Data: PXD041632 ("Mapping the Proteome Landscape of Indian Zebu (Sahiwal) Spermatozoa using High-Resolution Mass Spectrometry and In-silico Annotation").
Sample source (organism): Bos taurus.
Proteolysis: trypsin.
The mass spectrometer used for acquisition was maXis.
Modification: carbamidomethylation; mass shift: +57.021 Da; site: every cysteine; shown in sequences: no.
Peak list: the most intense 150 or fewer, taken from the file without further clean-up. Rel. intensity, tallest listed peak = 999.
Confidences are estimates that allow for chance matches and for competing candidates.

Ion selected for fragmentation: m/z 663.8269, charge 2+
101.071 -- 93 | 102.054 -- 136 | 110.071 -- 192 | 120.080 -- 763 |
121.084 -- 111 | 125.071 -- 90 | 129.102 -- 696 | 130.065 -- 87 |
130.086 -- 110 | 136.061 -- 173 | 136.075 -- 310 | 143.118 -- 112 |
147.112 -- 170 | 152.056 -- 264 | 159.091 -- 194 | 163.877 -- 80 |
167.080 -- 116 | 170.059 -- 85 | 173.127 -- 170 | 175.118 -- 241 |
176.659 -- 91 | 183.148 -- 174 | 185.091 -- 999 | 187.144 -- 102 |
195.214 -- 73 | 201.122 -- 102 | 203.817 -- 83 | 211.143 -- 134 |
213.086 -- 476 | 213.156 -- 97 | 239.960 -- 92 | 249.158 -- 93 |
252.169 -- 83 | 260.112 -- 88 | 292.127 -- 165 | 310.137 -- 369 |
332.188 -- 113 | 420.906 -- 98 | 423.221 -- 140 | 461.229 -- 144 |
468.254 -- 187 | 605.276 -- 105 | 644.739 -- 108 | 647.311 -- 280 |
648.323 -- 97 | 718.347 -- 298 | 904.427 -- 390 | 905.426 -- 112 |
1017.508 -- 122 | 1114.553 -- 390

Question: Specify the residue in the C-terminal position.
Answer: Lysine, symbol K.

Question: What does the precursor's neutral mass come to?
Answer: The calculation (m/z − 1.00728) × 2 returns 1325.639 Da.

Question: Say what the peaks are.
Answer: 102.05 immonium E, 129.10 y1-H2O, 130.09 y1-NH3, 147.11 y1, 159.09 immonium W, 183.15 int. PL-CO, 185.09 a2, 211.14 int. PL, 213.09 b2, 292.13 b3-H2O, 310.14 b3, 332.19 y3, 423.22 b4, 461.23 y4, 468.25 int. PLWA, 647.31 y5, 718.35 y6, 904.43 y7, 905.43 y7 isotope, 1017.51 y8, 1114.55 y9

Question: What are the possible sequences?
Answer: DPPLWAWEANK, firm, 99%

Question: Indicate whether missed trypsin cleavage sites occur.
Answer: No site was missed.

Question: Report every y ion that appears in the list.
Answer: y1, y3, y4, y5, y6, y7, y8 and y9.

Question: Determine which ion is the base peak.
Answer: The ion a2 accounts for m/z 185.091: the first 2 residues (DP), charge 1+, minus CO.